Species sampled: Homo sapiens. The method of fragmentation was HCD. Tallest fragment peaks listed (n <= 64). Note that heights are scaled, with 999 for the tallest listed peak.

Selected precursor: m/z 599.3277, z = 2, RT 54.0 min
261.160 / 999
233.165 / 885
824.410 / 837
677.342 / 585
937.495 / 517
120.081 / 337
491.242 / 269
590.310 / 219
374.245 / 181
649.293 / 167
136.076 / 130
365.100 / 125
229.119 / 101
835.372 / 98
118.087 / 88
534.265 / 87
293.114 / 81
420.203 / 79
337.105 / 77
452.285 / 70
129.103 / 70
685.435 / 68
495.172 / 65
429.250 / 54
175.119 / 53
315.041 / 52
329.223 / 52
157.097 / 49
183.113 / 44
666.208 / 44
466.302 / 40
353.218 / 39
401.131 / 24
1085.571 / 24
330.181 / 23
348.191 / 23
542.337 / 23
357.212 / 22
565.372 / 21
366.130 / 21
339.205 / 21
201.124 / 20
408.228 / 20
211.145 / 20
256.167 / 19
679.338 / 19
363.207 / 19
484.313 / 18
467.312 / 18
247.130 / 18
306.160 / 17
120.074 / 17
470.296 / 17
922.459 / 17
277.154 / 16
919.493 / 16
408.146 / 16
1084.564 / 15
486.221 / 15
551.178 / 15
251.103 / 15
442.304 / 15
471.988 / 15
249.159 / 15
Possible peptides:
1. LFIFSVANMR, 99%
Chemical formula: C56H88N14O13S | Theoretical neutral mass: 1196.6376 Da | Explained intensity: 71% | Protein's organism: Homo sapiens | Residues whose order the peaks leave open: none
Explained peaks: b2 261.160, a2 233.165, y7 824.410, y6 677.342, y8 937.495, F immonium 120.081, y4 491.242, y5 590.310, b3 374.245, y3 420.203, y1 175.119, IFS-H2O internal 330.181, IFS internal 348.191, FIF internal 408.228, y2 306.160, y8-H2O 919.493, y9 1084.564